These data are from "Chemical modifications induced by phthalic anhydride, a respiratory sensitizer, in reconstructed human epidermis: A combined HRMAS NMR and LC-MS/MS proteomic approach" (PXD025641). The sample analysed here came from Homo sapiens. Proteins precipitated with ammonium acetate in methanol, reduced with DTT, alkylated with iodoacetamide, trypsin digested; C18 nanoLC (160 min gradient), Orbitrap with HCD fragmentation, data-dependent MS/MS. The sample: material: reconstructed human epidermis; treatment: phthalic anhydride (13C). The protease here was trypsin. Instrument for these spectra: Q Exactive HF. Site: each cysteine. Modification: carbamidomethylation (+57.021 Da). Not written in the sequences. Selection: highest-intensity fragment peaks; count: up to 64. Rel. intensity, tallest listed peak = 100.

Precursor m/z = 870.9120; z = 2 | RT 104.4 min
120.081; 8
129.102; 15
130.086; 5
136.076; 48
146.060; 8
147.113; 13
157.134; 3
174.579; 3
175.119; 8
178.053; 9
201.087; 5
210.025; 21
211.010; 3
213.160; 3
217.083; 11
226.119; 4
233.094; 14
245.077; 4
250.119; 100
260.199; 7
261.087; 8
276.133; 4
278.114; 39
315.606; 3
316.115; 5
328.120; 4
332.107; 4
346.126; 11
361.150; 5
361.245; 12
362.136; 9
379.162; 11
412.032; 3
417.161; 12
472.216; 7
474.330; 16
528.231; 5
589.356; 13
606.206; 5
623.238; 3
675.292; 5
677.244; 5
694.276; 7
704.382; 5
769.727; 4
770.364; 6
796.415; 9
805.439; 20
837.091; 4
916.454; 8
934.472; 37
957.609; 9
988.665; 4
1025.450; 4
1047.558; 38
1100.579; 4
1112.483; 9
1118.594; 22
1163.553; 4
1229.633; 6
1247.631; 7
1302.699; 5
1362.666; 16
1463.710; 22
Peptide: NYTDEAIETDDLTIK (99%)
Mods: none | Molecular formula: C74H117N17O31 | Calculated mass: 1739.8101 Da | Error: -0.4 ppm | Intensity explained: 75% | Bonds covered: 13 of 14 | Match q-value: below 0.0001 | Organism: Homo sapiens | Stretches of unproven order: N1-Y2
Explained peaks: {"y1": 147.113, "y2": 260.199, "y3": 361.245, "y4": 474.330, "y5": 589.356, "y6": 704.382, "y7": 805.439, "y8": 934.472, "y9": 1047.558, "y10": 1118.594, "y11": 1247.631, "y12": 1362.666, "y13": 1463.710, "b2": 278.114, "b3": 379.162, "b5": 623.238, "y1-H2O": 129.102, "y1-NH3": 130.086, "y8-H2O": 916.454, "y10-H2O": 1100.579, "y11-H2O": 1229.633, "b2-NH3": 261.087, "b3-H2O": 361.150, "b3-NH3": 362.136, "b5-NH3": 606.206, "b6-NH3": 677.244, "a2": 250.119, "int EA": 201.087, "int TD": 217.083, "int DE": 245.077, "int DEA": 316.115, "int TDD": 332.107, "int TDE": 346.126, "int TDEA": 417.161, "Y immonium": 136.076}